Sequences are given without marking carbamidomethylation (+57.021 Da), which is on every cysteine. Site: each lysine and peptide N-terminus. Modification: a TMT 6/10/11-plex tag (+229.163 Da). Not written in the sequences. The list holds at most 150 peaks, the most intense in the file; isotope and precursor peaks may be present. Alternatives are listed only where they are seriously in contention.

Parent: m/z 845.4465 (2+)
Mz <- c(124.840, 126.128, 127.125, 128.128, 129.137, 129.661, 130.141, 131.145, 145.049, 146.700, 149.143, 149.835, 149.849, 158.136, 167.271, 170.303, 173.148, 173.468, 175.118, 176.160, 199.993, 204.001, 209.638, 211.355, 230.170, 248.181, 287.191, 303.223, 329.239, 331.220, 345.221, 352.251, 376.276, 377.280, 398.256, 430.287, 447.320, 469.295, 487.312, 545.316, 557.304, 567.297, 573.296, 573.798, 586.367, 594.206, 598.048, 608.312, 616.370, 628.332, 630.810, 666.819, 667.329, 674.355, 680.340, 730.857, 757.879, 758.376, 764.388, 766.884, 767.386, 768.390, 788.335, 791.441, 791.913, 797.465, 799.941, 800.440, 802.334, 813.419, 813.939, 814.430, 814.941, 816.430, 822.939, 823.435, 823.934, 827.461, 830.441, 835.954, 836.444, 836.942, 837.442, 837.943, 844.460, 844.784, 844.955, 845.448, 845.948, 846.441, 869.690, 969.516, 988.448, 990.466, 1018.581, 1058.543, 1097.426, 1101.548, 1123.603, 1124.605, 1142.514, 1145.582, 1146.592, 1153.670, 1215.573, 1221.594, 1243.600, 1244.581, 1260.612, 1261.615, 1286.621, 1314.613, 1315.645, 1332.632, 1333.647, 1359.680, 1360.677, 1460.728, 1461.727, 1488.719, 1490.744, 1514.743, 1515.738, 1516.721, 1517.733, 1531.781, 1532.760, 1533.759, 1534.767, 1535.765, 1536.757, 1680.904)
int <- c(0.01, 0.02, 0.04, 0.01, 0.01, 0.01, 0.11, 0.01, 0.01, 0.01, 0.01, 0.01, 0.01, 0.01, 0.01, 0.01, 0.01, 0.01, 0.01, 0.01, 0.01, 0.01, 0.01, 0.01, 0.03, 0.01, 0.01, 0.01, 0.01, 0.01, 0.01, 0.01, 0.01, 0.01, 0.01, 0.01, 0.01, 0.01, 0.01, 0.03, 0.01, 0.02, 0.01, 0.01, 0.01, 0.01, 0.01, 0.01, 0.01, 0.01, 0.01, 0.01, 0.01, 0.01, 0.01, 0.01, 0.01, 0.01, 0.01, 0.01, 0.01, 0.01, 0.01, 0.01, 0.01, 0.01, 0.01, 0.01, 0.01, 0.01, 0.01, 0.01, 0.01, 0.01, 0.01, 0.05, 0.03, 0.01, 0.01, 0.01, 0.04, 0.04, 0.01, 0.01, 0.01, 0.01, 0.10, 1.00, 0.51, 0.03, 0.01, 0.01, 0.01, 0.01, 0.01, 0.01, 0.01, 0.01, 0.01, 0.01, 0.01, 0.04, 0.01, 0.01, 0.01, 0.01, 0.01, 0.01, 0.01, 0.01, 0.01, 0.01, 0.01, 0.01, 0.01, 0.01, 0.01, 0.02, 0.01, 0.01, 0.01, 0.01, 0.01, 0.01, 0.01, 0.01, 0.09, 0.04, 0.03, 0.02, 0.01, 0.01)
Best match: unidentified
Observed mass: 1688.878 Da

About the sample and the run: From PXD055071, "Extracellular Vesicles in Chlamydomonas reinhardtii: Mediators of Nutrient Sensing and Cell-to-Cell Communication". The sample was prepared from Chlamydomonas reinhardtii. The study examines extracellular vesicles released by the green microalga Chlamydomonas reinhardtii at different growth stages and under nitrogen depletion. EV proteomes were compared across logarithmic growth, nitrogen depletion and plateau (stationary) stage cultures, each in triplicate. The proteins underwent trypsin digestion. Fragmentation was carried out by HCD, with Orbitrap Fusion as the instrument.